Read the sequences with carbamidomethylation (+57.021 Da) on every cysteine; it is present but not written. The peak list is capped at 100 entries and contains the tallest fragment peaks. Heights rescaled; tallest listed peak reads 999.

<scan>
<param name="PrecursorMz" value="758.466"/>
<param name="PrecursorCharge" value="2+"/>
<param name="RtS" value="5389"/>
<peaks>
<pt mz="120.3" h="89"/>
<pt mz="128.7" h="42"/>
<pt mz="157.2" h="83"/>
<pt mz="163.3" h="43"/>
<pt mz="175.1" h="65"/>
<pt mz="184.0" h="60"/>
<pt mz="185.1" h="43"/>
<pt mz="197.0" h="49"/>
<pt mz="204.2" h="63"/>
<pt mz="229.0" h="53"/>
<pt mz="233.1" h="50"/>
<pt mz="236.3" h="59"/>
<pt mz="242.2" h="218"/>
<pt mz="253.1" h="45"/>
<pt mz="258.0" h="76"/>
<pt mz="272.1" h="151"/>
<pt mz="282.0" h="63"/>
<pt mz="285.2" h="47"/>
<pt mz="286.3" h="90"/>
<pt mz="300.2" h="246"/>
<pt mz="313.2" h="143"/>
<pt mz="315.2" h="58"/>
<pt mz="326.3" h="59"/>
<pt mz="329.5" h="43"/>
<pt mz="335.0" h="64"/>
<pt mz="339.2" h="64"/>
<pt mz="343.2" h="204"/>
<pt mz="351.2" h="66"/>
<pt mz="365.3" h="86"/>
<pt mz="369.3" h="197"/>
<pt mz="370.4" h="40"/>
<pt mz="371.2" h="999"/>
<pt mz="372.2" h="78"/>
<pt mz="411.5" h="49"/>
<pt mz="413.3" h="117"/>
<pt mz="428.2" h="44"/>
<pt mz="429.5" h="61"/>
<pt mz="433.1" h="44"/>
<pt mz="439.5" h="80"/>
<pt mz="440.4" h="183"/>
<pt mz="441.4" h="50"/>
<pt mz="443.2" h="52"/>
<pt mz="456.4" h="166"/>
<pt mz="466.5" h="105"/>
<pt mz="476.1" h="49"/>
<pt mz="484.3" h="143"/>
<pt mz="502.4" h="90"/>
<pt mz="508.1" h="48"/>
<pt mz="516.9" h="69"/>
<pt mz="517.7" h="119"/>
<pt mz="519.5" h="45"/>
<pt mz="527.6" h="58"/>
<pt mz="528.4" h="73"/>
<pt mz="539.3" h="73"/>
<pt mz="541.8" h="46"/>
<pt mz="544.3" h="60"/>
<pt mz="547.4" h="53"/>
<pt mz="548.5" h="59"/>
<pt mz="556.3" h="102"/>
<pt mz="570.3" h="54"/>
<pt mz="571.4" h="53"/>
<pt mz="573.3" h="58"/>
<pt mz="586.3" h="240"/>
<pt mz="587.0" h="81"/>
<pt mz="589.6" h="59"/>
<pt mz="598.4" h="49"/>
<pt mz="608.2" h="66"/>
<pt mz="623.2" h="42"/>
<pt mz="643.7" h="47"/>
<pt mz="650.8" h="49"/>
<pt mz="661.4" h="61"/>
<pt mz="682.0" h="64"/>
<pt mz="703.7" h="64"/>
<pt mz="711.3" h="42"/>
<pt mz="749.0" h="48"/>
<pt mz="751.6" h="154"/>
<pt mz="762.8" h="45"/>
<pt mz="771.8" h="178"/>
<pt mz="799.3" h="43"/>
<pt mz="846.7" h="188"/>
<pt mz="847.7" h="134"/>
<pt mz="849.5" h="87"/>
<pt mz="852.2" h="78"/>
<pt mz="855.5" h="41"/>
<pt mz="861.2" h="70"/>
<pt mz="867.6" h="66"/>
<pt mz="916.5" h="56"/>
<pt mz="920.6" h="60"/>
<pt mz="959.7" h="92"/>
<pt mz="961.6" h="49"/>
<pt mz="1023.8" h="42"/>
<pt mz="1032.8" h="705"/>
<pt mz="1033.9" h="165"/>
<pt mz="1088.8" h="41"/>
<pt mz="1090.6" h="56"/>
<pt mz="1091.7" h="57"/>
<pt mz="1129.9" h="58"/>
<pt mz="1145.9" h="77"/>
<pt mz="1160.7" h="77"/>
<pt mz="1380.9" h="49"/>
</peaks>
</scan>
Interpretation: IADAIPALIVVAPPR (confidence 0.99)
Modifications: none
Elemental formula: C71H122N18O18
Monoisotopic mass: 1514.9184 Da
Cleavages seen: 8 of 14
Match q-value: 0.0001
Neutral mass: 1514.917 Da
Order not fixed by the main ion series: I1-D3, P6-L8, I9-V10
Matched peaks:
* 157.2 = a2 or y1-H2O
* 175.1 = y1
* 272.1 = a3 or y2
* 300.2 = b3
* 343.2 = a4
* 369.3 = y3
* 370.4 = y3 isotope
* 371.2 = b4
* 372.2 = b4 isotope
* 440.4 = y4
* 441.4 = y4 isotope
* 456.4 = a5
* 484.3 = b5
* 516.9 = y10^2+
* 539.3 = y5
* 751.6 = y7
* 959.7 = b10-H2O
* 1032.8 = y10
* 1033.9 = y10 isotope
* 1145.9 = y11

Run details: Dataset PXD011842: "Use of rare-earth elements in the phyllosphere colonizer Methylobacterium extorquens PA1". The biological material was derived from Methylorubrum extorquens PA1. Experimental condition: strain: PA1; material: bacterial cells. The enzyme used for digestion was trypsin. Mass spectrometer Orbitrap Fusion, fragmentation HCD. Fragments were measured at unit resolution, so match them within 0.5 m/z.